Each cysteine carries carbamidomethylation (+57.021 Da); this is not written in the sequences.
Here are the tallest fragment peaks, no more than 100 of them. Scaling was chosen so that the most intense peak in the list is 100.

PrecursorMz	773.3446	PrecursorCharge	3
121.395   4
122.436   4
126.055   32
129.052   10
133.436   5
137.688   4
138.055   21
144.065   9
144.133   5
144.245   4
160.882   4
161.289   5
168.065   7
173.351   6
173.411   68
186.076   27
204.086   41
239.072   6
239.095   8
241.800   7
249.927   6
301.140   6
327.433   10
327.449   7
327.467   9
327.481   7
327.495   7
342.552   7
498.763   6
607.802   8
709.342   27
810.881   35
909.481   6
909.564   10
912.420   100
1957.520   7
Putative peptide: not identified
Observed mass: 2317.012 Da

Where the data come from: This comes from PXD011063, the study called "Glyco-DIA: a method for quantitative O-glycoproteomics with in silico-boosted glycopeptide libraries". The sample was sourced from Homo sapiens. Method development for quantitative O-glycoproteomics using data-independent acquisition with a spectral library of core1 O-glycopeptides built from cell lines and human serum. Recorded for this sample: material: cells; extract: tryptic digest, VVA lectin enrichment (Tn glycopeptides). Enzyme: trypsin. Peptides were fragmented with HCD and the spectra were recorded on Orbitrap Fusion.